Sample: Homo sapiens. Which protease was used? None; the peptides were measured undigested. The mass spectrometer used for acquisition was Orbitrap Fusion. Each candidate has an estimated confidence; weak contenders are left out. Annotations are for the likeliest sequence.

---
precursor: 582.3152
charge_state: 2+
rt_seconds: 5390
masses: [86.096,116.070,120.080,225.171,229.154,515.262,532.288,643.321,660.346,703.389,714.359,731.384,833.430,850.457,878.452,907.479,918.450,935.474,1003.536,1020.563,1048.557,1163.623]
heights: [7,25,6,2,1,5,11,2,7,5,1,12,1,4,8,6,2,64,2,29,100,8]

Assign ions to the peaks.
{"86.10": "L/I immonium", "116.07": "y1", "120.08": "F immonium", "229.15": "y2", "515.26": "b4-NH3", "532.29": "b4", "643.32": "b5-NH3", "660.35": "b5", "703.39": "a6", "714.36": "b6-NH3", "731.38": "b6", "850.46": "a7", "878.45": "b7", "907.48": "a8", "918.45": "b8-NH3", "935.47": "b8", "1020.56": "a9", "1048.56": "b9", "1163.62": "prec"}

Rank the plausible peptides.
RLFDQAFGLP
Confidence in the match: 99%

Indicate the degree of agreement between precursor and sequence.
Calculated m/z 582.3140 implies an error of +2.0 ppm.

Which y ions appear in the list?
y1 and y2.

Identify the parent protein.
Heat shock protein beta-1 (HSPB1, P04792), residues 27 to 36.

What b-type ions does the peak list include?
b4, b5, b6, b7, b8 and b9.